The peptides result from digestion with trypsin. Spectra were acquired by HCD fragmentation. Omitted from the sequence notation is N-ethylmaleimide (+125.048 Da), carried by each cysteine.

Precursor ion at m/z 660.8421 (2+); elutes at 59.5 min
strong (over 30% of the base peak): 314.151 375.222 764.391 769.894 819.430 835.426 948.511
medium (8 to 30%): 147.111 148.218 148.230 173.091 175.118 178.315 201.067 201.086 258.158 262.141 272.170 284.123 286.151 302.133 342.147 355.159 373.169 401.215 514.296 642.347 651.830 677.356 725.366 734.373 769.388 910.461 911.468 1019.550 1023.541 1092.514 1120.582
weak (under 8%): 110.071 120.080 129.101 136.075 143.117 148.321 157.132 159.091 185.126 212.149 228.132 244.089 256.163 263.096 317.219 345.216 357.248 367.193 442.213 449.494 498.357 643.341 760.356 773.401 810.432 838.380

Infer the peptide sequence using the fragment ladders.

The precursor appears at m/z 660.8421 with charge 2+; its neutral mass is 1319.670 Da.

We read the y series from the C-terminus, starting from water plus a proton (19.018):
y1 175.118: +156.100 = R
y2 272.170: +97.052 = P
y3 401.215: +129.045 = E
y4 514.296: +113.081 = L/I
y5 677.356: +163.060 = Y
y6 764.391: +87.035 = S
y7 835.426: +71.035 = A
y8 948.511: +113.085 = L/I
y9 1019.550: +71.039 = A
y10 1120.582: +101.032 = T
Remaining mass between the last y ion and MH+: 200.09 = perhaps A + E (order unknown)

b series | from N-terminus | start H+ (1.007):
b2 201.086: +200.079 = perhaps A + E (order unknown)
b3 302.133: +101.047 = T
b4 373.169: +71.036 = A

Combined: (200.079 Da)TALASYLEPR. These steps give only the mass of each gap. Any L could be I.

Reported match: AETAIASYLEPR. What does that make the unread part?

AE weighs 200.080, for the gap of 200.079.
The peptide's calculated mass is 1319.672 Da.

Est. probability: 0.95
Ions assigned:
  136.075 Imm-Y
  157.132 AI-CO internal
  173.091 a2
  175.118 y1
  185.126 AI internal
  201.086 b2
  256.163 AIA internal
  272.170 y2
  284.123 b3-H2O
  302.133 b3
  355.159 b4-H2O
  373.169 b4
  401.215 y3
  514.296 y4
  651.830 p-H2O 2+
  677.356 y5
  764.391 y6
  835.426 y7
  948.511 y8
  1019.550 y9
  1120.582 y10